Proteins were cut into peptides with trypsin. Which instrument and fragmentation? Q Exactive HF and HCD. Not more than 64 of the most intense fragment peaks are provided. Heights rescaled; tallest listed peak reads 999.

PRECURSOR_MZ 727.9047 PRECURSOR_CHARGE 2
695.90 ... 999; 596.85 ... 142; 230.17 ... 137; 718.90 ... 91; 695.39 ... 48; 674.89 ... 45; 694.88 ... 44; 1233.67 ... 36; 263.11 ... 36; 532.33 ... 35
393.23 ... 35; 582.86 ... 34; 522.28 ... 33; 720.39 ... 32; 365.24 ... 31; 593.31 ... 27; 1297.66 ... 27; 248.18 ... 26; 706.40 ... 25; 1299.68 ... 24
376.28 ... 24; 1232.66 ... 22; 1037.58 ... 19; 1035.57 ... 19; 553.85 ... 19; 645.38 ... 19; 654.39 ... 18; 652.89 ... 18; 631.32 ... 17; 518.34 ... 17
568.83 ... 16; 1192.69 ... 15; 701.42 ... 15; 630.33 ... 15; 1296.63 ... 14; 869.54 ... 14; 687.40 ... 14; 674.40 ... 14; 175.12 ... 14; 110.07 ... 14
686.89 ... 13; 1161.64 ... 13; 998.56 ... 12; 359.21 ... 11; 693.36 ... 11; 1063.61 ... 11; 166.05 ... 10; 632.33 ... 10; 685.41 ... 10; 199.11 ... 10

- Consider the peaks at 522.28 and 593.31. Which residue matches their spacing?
  The difference is 71.03, which corresponds to alanine (A), residue mass 71.04.

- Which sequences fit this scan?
  (+229.16)-YEALK(+229.16)EPM(+15.99) (0.98)

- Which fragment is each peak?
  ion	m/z
y1	166.05
y2	263.11
b1	393.23
b2	522.28
b3	593.31
b4	706.40
b5++	532.33
b6	1192.69
b6++	596.85
b7++	645.38
y2-CH4SO	199.11
y4-CH4SO	685.41
y6-CH4SO	869.54
a1	365.24
prec-CH4SO++	695.90
prec-H2O++	718.90
cleaved tag	230.17

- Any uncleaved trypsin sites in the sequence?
  Number missed: 1, directly after K5.

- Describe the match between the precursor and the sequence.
  Calculated m/z 727.9019 implies an error of +3.8 ppm.

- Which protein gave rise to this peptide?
  Spectrin alpha chain, non-erythrocytic 1 (Sptan1, P16086), residues 766 to 773; the same sequence is also encoded elsewhere (other genes: 2).